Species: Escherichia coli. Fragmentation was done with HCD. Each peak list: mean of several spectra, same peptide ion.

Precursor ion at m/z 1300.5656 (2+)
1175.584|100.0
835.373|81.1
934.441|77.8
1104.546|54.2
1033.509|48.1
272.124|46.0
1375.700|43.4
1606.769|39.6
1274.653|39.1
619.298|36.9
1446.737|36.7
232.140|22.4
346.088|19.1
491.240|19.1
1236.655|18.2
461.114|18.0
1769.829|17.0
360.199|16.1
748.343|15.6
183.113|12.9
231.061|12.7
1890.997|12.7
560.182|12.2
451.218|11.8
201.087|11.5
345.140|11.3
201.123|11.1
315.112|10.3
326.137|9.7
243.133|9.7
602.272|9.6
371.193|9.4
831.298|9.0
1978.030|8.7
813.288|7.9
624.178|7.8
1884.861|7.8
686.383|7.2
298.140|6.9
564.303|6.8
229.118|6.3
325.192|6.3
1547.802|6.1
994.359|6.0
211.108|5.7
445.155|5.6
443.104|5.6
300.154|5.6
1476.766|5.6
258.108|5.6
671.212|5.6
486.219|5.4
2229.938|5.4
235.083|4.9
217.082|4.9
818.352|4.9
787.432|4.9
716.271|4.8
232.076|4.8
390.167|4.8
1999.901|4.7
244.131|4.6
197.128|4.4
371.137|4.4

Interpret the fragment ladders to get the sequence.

The 2+ precursor at m/z 1300.5656 corresponds to a neutral mass of 2599.117 Da.

With water plus a proton (19.018) as the starting point, the y ladder from the C-terminus reads:
y2 232.140: +213.122 = a gap that could be G + R, or N + V
y3 360.199: +128.059 = Q
y4 491.240: +131.041 = M
y5 619.298: +128.058 = Q
y6 748.343: +129.045 = E
y7 835.373: +87.030 = S
y8 934.441: +99.068 = V
y9 1033.509: +99.068 = V
y10 1104.546: +71.037 = A
y11 1175.584: +71.038 = A
y12 1274.653: +99.069 = V
y13 1375.700: +101.047 = T
y14 1446.737: +71.037 = A
y? 1606.769: +160.032 = a gap that could be C + G
y? 1769.829: +163.060 = Y
y? 1884.861: +115.032 = D
y? 1999.901: +115.040 = D
y? 2229.938: +230.037 = maybe D + D
From the final y ion to the whole peptide (MH+): 370.19 = a stretch of undetermined residues

b series, reading in from the N-terminus, initial value a proton (1.007):
b? 272.124: +271.117 = a gap that could be D + R
b? 371.193: +99.069 = V
b? 486.219: +115.026 = D
b? 716.271: +230.052 = maybe D + D
b? 831.298: +115.027 = D
b? 994.359: +163.061 = Y

b 486.219 plus y 1999.901 differs from the neutral mass plus two protons by 115.01 = D

Reading, N- to C-terminus: {271.117}VDDDDY{160.032}ATVAAVVSEQMQ{213.122} (unresolved stretches are given as masses).

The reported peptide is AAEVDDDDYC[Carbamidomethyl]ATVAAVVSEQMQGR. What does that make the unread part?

- AAE: calculated 271.117, observed 271.117
- C[Carbamidomethyl]: calculated 160.031, observed 160.032
- GR: calculated 213.123, observed 213.122
The peptide's calculated mass is 2599.117 Da.

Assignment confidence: 99%
Labelled peaks: [(183.113, "int. TV-H2O"), (201.087, "int. AE"), (201.123, "int. TV"), (211.108, "int. EV-H2O"), (217.082, "int. SE"), (229.118, "int. EV"), (231.061, "int. DD"), (232.076, "int. C[Carbamidomethyl]A"), (232.140, "y2"), (244.131, "a3"), (258.108, "int. EQ"), (272.124, "b3"), (300.154, "int. AEV"), (345.140, "int. SEQ"), (346.088, "int. DDD"), (360.199, "y3"), (371.193, "b4"), (445.155, "int. VDDD"), (461.114, "int. DDDD"), (486.219, "b5"), (491.240, "y4"), (602.272, "y5-NH3"), (619.298, "y5"), (716.271, "b7"), (748.343, "y6"), (813.288, "b8-H2O"), (818.352, "y7-NH3"), (831.298, "b8"), (835.373, "y7"), (934.441, "y8"), (994.359, "b9"), (1033.509, "y9"), (1104.546, "y10"), (1175.584, "y11"), (1274.653, "y12"), (1375.700, "y13"), (1446.737, "y14"), (1606.769, "y15"), (1769.829, "y16"), (1884.861, "y17"), (1999.901, "y18"), (2229.938, "y20")]